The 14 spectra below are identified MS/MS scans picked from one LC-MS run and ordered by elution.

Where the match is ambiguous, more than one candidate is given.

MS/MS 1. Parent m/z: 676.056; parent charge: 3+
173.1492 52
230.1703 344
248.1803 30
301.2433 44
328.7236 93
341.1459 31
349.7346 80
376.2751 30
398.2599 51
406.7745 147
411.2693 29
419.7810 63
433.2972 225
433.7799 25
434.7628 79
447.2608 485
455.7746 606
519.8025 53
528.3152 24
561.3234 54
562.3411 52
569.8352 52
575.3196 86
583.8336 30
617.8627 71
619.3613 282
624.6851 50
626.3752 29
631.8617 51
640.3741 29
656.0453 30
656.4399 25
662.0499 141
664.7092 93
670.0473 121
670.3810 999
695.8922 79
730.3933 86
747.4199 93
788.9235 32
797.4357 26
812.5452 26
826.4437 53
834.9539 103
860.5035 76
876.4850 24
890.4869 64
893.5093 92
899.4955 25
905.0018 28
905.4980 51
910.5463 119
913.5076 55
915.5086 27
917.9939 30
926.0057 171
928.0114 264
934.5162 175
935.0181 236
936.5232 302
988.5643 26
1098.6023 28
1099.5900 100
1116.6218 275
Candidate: [+229.1629]-VGRRPDQQLQGEGK[+229.1629] (prob. 99%)
PTMs: a TMT 6/10/11-plex tag on the N-terminus and a TMT 6/10/11-plex tag on K14; Formula: C80[13C]8H150N26[15N]2O26; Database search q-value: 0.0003
Annotation:
* 230.17 = cleaved tag
* 301.24 = a1
* 341.15 = internal PDQ
* 349.73 = b4(2+)
* 376.28 = y1
* 398.26 = b5(2+)
* 433.30 = y2
* 447.26 = b6-NH3(2+)
* 455.77 = b6(2+)
* 519.80 = b7(2+)
* 562.34 = y3
* 575.32 = b8-NH3(2+)
* 583.83 = b8(2+)
* 619.36 = y4
* 631.86 = b9-NH3(2+)
* 640.37 = b9(2+)
* 670.05 = precursor-H2O(3+)
* 670.38 = precursor-NH3(3+)
* 695.89 = b10-NH3(2+)
* 730.39 = y5-NH3
* 747.42 = y5
* 788.92 = b12-NH3(2+)
* 797.44 = b12(2+)
* 860.50 = y6
* 893.51 = b6-NH3
* 910.55 = b6
* 988.56 = y7
* 1098.60 = y8-H2O
* 1099.59 = y8-NH3
* 1116.62 = y8

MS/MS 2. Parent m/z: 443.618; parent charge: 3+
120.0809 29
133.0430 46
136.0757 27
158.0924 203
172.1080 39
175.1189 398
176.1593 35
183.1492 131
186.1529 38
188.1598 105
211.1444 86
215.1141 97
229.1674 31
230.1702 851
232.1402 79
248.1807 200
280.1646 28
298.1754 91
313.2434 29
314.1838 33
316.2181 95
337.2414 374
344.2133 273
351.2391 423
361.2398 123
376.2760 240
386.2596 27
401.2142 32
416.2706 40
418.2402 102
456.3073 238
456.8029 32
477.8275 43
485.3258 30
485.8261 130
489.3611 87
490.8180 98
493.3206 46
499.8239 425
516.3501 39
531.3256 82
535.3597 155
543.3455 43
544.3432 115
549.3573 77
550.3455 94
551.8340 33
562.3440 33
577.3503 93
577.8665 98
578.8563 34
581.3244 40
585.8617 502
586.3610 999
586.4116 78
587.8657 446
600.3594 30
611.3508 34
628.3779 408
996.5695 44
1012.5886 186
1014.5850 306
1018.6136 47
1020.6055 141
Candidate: [+229.1629]-NK[+229.1629]PLSVGR (prob. 99%)
PTMs: a TMT 6/10/11-plex tag on the N-terminus and a TMT 6/10/11-plex tag on K2; Formula: C53[13C]8H107N15[15N]2O15; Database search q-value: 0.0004
Annotation:
* 158.09 = y1-NH3
* 175.12 = y1
* 215.11 = y2-NH3
* 230.17 = cleaved tag
* 232.14 = y2
* 280.16 = internal PLS-H2O
* 298.18 = internal PLS
* 314.18 = y3-NH3
* 316.22 = a1
* 344.21 = b1
* 351.24 = b2(2+)
* 401.21 = y4-NH3
* 418.24 = y4
* 456.31 = b4(2+)
* 490.82 = b5-H2O(2+)
* 493.32 = y7(2+)
* 499.82 = b5(2+)
* 531.33 = y5
* 549.36 = b6(2+)
* 577.87 = b7(2+)
* 611.35 = y6-NH3
* 628.38 = y6

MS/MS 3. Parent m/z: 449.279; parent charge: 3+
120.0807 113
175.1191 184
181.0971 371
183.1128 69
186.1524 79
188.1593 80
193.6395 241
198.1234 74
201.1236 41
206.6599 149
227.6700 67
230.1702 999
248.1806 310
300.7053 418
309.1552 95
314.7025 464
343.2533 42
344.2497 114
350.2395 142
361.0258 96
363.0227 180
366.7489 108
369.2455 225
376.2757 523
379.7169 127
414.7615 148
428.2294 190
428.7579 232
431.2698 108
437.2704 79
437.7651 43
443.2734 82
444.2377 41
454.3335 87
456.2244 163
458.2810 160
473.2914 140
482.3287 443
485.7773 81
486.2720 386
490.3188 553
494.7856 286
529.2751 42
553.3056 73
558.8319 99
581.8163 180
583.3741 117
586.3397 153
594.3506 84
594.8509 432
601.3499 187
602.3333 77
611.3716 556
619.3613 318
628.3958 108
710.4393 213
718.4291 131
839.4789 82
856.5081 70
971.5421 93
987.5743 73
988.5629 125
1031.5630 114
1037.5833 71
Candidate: [+229.1629]-RIEVENK[+229.1629] (prob. 99%)
PTMs: a TMT 6/10/11-plex tag on the N-terminus and a TMT 6/10/11-plex tag on K7; Formula: C53[13C]8H106N14[15N]2O17; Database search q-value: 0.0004
Annotation:
* 193.64 = b1(2+)
* 230.17 = cleaved tag
* 314.70 = b3(2+)
* 376.28 = y1
* 428.76 = b5(2+)
* 443.27 = precursor-H2O(3+)
* 473.29 = y2-NH3
* 482.33 = b2-NH3
* 485.78 = b6(2+)
* 490.32 = y2
* 601.35 = y3-H2O
* 602.33 = y3-NH3
* 611.37 = b3-NH3
* 619.36 = y3
* 628.40 = b3
* 710.44 = b4-NH3
* 718.43 = y4
* 839.48 = b5-NH3
* 856.51 = b5

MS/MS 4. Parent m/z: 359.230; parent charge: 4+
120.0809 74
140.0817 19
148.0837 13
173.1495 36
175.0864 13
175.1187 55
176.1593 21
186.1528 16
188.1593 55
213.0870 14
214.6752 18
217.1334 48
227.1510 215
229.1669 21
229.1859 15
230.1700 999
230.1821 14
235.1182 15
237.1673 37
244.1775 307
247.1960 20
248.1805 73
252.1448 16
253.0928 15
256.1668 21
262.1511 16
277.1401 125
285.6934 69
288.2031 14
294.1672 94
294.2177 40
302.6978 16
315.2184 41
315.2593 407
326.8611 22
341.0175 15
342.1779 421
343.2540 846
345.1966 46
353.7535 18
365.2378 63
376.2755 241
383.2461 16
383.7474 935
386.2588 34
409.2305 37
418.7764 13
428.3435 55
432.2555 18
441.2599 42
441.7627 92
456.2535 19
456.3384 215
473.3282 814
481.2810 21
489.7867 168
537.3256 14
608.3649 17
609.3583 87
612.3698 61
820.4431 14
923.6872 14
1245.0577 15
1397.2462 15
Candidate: [+229.1629]-LIPDHRPK[+229.1629] (prob. 99%)
PTMs: a TMT 6/10/11-plex tag on the N-terminus and a TMT 6/10/11-plex tag on K8; Formula: C60[13C]8H114N16[15N]2O15; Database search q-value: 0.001
Annotation:
* 213.09 = internal PD
* 230.17 = cleaved tag
* 237.17 = y2(2+)
* 253.09 = internal DH
* 256.17 = y4(3+)
* 294.17 = internal HR
* 315.22 = y3(2+)
* 315.26 = a1
* 326.86 = y6(3+)
* 343.25 = b1
* 376.28 = y1
* 383.75 = y4(2+)
* 428.34 = a2
* 432.26 = y5-H2O(2+)
* 441.26 = y5(2+)
* 456.34 = b2
* 473.33 = y2
* 489.79 = y6(2+)
* 537.33 = y7-H2O(2+)

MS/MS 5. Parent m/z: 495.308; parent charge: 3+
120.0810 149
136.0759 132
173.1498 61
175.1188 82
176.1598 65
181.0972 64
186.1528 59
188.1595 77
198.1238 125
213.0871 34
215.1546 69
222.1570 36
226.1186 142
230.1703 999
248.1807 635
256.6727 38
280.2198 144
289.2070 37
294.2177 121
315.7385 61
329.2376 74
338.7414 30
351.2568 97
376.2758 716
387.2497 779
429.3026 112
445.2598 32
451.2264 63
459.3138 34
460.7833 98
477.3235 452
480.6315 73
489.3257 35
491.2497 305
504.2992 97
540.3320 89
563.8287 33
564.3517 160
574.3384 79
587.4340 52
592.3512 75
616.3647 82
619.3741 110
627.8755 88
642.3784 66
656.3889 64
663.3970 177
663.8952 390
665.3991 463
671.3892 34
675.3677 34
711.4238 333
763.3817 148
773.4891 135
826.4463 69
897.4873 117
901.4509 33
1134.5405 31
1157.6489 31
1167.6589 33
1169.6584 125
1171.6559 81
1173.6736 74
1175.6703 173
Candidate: [+229.1629]-K[+229.1629]ADFSTK[+229.1629] (prob. 99%)
PTMs: a TMT 6/10/11-plex tag on the N-terminus, a TMT 6/10/11-plex tag on K1 and a TMT 6/10/11-plex tag on K7; Formula: C59[13C]12H117N12[15N]3O18; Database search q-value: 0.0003
Annotation:
* 120.08 = immonium F
* 230.17 = cleaved tag
* 294.22 = b1(2+)
* 376.28 = y1
* 387.25 = b3(2+)
* 459.31 = y2-H2O
* 460.78 = b4(2+)
* 477.32 = y2
* 504.30 = b5(2+)
* 564.35 = y3
* 587.43 = b1
* 711.42 = y4
* 773.49 = b3
* 826.45 = y5
* 897.49 = y6

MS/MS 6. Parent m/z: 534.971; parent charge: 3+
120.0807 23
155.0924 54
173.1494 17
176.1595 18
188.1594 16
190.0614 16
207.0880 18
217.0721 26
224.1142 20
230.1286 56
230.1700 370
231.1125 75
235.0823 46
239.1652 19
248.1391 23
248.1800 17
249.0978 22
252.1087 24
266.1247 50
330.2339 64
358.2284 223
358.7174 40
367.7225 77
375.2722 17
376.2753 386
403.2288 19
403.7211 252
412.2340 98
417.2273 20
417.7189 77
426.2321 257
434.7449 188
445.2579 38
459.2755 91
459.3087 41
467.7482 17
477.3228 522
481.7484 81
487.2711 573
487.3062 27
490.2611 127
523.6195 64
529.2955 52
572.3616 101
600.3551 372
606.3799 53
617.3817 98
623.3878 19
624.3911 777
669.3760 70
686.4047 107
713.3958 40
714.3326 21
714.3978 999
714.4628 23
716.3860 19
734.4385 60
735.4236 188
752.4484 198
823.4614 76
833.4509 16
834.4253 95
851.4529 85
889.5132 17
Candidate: [+229.1629]-QELNHQFTK[+229.1629] (prob. 99%)
PTMs: a TMT 6/10/11-plex tag on the N-terminus and a TMT 6/10/11-plex tag on K9; Formula: C66[13C]8H117N17[15N]2O20; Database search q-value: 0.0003
Annotation:
* 120.08 = immonium F
* 224.11 = internal NH-CO
* 230.17 = cleaved tag
* 239.17 = y2(2+)
* 252.11 = internal NH
* 266.12 = internal HQ
* 330.23 = a1
* 358.23 = b1
* 367.72 = y4-H2O(2+)
* 376.28 = y1
* 417.23 = b5-H2O(2+)
* 417.72 = b5-NH3(2+)
* 426.23 = b5(2+)
* 445.26 = y5(2+)
* 459.28 = a2
* 459.31 = y2-H2O
* 477.32 = y2
* 481.75 = b6-NH3(2+)
* 487.27 = b2
* 490.26 = b6(2+)
* 529.30 = precursor-NH3(3+)
* 572.36 = a3
* 600.36 = b3
* 606.38 = y3-H2O
* 624.39 = y3
* 686.40 = a4
* 714.40 = b4
* 734.44 = y4-H2O
* 735.42 = y4-NH3
* 752.45 = y4
* 823.46 = a5
* 833.45 = b5-H2O
* 834.43 = b5-NH3
* 851.45 = b5
* 889.51 = y5

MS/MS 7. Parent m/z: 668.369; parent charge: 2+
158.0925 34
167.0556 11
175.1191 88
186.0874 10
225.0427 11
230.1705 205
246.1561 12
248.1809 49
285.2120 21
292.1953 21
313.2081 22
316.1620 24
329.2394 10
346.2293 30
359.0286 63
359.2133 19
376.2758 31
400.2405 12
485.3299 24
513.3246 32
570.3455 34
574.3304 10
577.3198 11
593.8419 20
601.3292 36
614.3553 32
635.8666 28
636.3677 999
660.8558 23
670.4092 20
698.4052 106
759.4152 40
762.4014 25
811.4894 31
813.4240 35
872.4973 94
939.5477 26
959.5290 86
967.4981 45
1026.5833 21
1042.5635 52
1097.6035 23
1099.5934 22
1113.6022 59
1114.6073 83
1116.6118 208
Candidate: [+229.1629]-M[+15.9949]SLGQLQSAR (prob. 90%)
PTMs: a TMT 6/10/11-plex tag on the N-terminus and oxidation on M1; Formula: C52[13C]4H99N16[15N]O18S; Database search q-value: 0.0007
Annotation:
* 158.09 = y1-NH3
* 175.12 = y1
* 230.17 = cleaved tag
* 246.16 = y2
* 316.16 = y3-NH3
* 400.24 = b2-CH4SO
* 513.32 = b3-CH4SO
* 570.35 = b4-CH4SO
* 574.33 = y5
* 577.32 = b3
* 636.37 = precursor-CH4SO(2+)
* 698.41 = b5-CH4SO
* 759.42 = y7
* 762.40 = b5
* 811.49 = b6-CH4SO
* 872.50 = y8
* 939.55 = b7-CH4SO
* 959.53 = y9
* 1026.58 = b8-CH4SO

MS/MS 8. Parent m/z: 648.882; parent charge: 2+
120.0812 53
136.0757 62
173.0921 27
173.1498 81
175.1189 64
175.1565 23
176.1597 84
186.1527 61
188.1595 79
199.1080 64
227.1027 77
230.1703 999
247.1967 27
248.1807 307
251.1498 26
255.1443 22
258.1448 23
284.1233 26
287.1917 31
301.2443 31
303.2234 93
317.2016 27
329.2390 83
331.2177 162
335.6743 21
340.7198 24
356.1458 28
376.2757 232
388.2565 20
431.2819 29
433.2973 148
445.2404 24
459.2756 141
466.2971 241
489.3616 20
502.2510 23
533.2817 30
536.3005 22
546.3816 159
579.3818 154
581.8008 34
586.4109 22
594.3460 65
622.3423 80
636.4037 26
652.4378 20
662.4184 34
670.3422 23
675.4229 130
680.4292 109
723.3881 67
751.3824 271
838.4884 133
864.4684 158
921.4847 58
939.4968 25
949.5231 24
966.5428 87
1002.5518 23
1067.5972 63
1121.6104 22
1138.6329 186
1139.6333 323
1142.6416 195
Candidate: [+229.1629]-TQYELGK[+229.1629] (prob. 99%)
PTMs: a TMT 6/10/11-plex tag on the N-terminus and a TMT 6/10/11-plex tag on K7; Formula: C53[13C]8H99N11[15N]2O17; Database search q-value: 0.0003
Annotation:
* 136.08 = immonium Y
* 230.17 = cleaved tag
* 303.22 = a1
* 331.22 = b1
* 376.28 = y1
* 431.28 = a2
* 433.30 = y2
* 459.28 = b2
* 546.38 = y3
* 594.35 = a3
* 622.34 = b3
* 675.42 = y4
* 723.39 = a4
* 751.38 = b4
* 838.49 = y5
* 864.47 = b5
* 921.48 = b6
* 949.52 = y6-NH3
* 966.54 = y6

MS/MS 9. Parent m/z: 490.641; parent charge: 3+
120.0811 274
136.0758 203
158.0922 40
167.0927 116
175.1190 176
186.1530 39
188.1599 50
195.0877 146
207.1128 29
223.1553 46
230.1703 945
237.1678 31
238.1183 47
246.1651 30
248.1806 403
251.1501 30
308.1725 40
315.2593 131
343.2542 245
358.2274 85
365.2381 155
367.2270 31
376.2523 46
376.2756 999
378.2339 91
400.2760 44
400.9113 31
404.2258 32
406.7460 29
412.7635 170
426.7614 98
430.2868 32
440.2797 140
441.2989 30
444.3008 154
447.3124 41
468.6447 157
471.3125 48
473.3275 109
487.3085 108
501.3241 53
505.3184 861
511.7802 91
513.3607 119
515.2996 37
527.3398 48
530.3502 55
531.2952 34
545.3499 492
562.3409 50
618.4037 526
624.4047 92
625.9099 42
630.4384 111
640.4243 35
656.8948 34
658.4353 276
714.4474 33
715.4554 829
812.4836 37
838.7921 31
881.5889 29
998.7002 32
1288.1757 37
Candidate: [+229.1629]-LTTLGHLEK[+229.1629] (prob. 99%)
PTMs: a TMT 6/10/11-plex tag on the N-terminus and a TMT 6/10/11-plex tag on K9; Formula: C61[13C]8H118N14[15N]2O18; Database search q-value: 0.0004
Annotation:
* 167.09 = internal GH-CO
* 195.09 = internal GH
* 223.16 = internal HL-CO
* 230.17 = cleaved tag
* 251.15 = internal HL
* 308.17 = internal LGH
* 315.26 = a1
* 343.25 = b1
* 376.28 = y1
* 378.23 = y4(2+)
* 406.75 = y5(2+)
* 426.76 = b6(2+)
* 444.30 = b2
* 487.31 = y2-H2O
* 505.32 = y2
* 527.34 = b3-H2O
* 545.35 = b3
* 618.40 = y3
* 630.44 = a4
* 640.42 = b4-H2O
* 658.44 = b4
* 715.46 = b5
* 812.48 = y5

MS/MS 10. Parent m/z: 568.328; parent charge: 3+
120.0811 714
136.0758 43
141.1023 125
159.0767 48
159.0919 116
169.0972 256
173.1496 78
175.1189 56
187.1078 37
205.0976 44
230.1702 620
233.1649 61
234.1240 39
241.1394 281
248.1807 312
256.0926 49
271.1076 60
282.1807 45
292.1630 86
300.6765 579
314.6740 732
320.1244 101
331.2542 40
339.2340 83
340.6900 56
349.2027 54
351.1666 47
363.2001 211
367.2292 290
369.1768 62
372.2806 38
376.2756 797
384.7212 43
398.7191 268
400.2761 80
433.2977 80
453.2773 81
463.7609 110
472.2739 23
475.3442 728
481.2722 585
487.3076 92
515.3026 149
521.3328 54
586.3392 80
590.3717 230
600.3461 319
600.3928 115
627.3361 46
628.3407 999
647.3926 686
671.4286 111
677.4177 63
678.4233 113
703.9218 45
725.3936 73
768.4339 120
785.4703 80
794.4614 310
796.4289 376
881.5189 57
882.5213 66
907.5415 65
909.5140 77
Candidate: [+229.1629]-HNFPALFGDVK[+229.1629] (prob. 99%)
PTMs: a TMT 6/10/11-plex tag on the N-terminus and a TMT 6/10/11-plex tag on K11; Formula: C75[13C]8H125N17[15N]2O19; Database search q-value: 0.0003
Annotation:
* 120.08 = immonium F
* 141.10 = internal PA-CO
* 169.10 = internal PA
* 205.10 = internal FG
* 230.17 = cleaved tag
* 241.14 = b2(2+)
* 282.18 = internal PAL
* 314.67 = b3(2+)
* 320.12 = internal FGD
* 339.23 = a1
* 363.20 = b4(2+)
* 367.23 = b1
* 376.28 = y1
* 398.72 = b5(2+)
* 453.28 = a2
* 475.34 = y2
* 481.27 = b2
* 590.37 = y3
* 600.35 = a3
* 628.34 = b3
* 647.39 = y4
* 725.39 = b4
* 768.43 = a5
* 794.46 = y5
* 796.43 = b5
* 881.52 = a6
* 907.54 = y6
* 909.51 = b6

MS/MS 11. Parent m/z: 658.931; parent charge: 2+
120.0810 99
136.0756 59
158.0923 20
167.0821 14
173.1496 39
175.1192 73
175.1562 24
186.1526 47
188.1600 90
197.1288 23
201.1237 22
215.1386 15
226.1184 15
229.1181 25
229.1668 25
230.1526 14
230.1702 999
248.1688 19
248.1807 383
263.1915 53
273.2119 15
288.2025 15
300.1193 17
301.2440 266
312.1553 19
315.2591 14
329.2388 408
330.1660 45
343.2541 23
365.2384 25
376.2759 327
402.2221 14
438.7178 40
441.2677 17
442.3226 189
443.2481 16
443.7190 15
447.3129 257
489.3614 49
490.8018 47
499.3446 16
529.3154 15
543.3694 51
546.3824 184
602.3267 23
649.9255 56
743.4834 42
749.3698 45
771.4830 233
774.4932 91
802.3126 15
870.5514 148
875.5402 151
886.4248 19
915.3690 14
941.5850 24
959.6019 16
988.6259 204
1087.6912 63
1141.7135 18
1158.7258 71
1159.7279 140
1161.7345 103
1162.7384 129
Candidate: [+229.1629]-VLTDIVAK[+229.1629] (prob. 99%)
PTMs: a TMT 6/10/11-plex tag on the N-terminus and a TMT 6/10/11-plex tag on K8; Formula: C55[13C]8H111N11[15N]2O16; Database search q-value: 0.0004
Annotation:
* 197.13 = internal LT-H2O
* 201.12 = internal DI-CO
* 215.14 = internal LT
* 229.12 = internal DI
* 230.17 = cleaved tag
* 301.24 = a1
* 312.16 = internal LTD-H2O
* 329.24 = b1
* 330.17 = internal LTD
* 376.28 = y1
* 442.32 = b2
* 443.25 = internal LTDI
* 447.31 = y2
* 543.37 = b3
* 546.38 = y3
* 649.93 = precursor-H2O(2+)
* 743.48 = a5
* 771.48 = b5
* 774.49 = y5
* 870.55 = b6
* 875.54 = y6
* 941.59 = b7
* 988.63 = y7

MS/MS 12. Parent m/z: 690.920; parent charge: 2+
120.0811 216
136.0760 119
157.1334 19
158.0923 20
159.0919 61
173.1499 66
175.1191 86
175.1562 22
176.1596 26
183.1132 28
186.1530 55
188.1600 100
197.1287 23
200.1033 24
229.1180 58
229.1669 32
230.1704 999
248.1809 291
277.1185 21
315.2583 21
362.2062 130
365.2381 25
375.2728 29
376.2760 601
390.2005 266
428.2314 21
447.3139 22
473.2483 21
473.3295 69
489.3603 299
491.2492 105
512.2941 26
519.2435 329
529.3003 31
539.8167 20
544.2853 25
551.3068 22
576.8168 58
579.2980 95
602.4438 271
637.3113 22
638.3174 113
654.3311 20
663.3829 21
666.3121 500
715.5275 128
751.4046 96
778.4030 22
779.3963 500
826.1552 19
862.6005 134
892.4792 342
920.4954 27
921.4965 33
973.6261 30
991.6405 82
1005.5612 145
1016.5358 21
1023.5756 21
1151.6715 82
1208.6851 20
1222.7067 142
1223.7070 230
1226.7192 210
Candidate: [+229.1629]-C[+57.0215]EFLLLK[+229.1629] (prob. 99%)
PTMs: a TMT 6/10/11-plex tag on the N-terminus, carbamidomethylation on C1 and a TMT 6/10/11-plex tag on K7; Formula: C59[13C]8H111N11[15N]2O15S; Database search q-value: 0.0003
Annotation:
* 120.08 = immonium F
* 230.17 = cleaved tag
* 277.12 = internal EF
* 362.21 = a1
* 376.28 = y1
* 390.20 = b1
* 489.36 = y2
* 491.25 = a2
* 519.24 = b2
* 602.44 = y3
* 638.32 = a3
* 666.31 = b3
* 715.53 = y4
* 751.40 = a4
* 779.40 = b4
* 862.60 = y5
* 892.48 = b5
* 973.63 = y6-H2O
* 991.64 = y6
* 1005.56 = b6

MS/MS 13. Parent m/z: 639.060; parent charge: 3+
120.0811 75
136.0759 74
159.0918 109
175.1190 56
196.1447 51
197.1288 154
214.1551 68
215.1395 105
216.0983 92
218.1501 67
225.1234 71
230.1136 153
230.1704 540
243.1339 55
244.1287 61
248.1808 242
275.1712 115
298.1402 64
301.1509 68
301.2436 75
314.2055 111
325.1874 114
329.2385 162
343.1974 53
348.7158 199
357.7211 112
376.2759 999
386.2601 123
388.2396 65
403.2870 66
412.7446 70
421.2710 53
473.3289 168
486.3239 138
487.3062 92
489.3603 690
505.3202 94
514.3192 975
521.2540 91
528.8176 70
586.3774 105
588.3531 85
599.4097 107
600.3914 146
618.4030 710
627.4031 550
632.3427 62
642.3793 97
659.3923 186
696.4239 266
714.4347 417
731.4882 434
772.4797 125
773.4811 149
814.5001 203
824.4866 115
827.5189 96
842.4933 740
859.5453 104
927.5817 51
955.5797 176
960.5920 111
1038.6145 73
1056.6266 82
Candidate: [+229.1629]-VGQLSQLTQLELK[+229.1629] (prob. 99%)
PTMs: a TMT 6/10/11-plex tag on the N-terminus and a TMT 6/10/11-plex tag on K13; Formula: C80[13C]8H153N19[15N]2O25; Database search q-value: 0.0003
Annotation:
* 197.13 = internal LT-H2O
* 215.14 = internal LT
* 216.10 = internal SQ
* 225.12 = internal LE-H2O
* 230.11 = internal TQ
* 230.17 = cleaved tag
* 243.13 = internal LE
* 301.24 = a1
* 325.19 = internal QLT-H2O
* 329.24 = b1
* 343.20 = internal QLT
* 376.28 = y1
* 386.26 = b2
* 421.27 = y5-H2O(2+)
* 486.32 = a3
* 489.36 = y2
* 514.32 = b3
* 599.41 = a4
* 600.39 = y3-H2O
* 618.40 = y3
* 627.40 = b4
* 696.42 = b5-H2O
* 714.43 = b5
* 731.49 = y4
* 814.50 = a6
* 824.49 = b6-H2O
* 842.49 = b6
* 859.55 = y5
* 927.58 = a7
* 955.58 = b7
* 960.59 = y6
* 1038.61 = b8-H2O
* 1056.63 = b8

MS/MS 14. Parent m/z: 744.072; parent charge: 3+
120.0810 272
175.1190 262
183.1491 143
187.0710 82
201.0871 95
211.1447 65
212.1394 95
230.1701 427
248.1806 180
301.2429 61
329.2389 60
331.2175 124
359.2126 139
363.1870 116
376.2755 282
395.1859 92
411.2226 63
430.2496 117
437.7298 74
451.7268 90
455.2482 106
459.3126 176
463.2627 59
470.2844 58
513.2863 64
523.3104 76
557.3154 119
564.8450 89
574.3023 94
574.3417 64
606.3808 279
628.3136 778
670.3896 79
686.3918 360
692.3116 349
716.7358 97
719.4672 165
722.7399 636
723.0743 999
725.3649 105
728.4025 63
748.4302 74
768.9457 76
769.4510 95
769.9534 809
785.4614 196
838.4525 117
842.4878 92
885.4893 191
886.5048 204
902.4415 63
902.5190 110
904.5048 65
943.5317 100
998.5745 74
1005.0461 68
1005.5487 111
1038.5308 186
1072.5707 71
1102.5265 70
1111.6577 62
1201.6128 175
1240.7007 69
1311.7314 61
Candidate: [+229.1629]-EAM[+15.9949]DPIAELLSQLSGVRR (prob. 99%)
PTMs: a TMT 6/10/11-plex tag on the N-terminus and oxidation on M3; Formula: C92[13C]4H165N26[15N]O31S; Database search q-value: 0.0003
Annotation:
* 175.12 = y1
* 230.17 = cleaved tag
* 331.22 = y2
* 359.21 = b1
* 411.22 = internal PIAE
* 430.25 = b2
* 470.28 = y4-NH3
* 513.29 = b3-CH4SO
* 557.32 = y5-NH3
* 564.85 = y10(2+)
* 574.34 = y5
* 628.31 = b4-CH4SO
* 692.31 = b4
* 722.74 = precursor-CH4SO(3+)
* 723.07 = precursor-CH4SO(3+)+i
* 725.36 = b5-CH4SO
* 769.95 = y14(2+)
* 838.45 = b6-CH4SO
* 885.49 = y8-NH3
* 902.44 = b6
* 902.52 = y8
* 998.57 = y9-NH3
* 1038.53 = b8-CH4SO
* 1102.53 = b8
* 1111.66 = y10-NH3
* 1240.70 = y11-NH3
* 1311.73 = y12-NH3

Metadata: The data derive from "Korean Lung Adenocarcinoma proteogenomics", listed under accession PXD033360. Sample organism: Homo sapiens. Conditions of this sample: material: lung tissue; clinical group: never-smoker lung adenocarcinoma without EGFR or ALK alteration; extract: tryptic peptides, high-pH reversed-phase fraction, global proteome; fraction: 18. The protein sample was treated with trypsin for digestion. Fragment spectra were generated by HCD and measured on Q Exactive.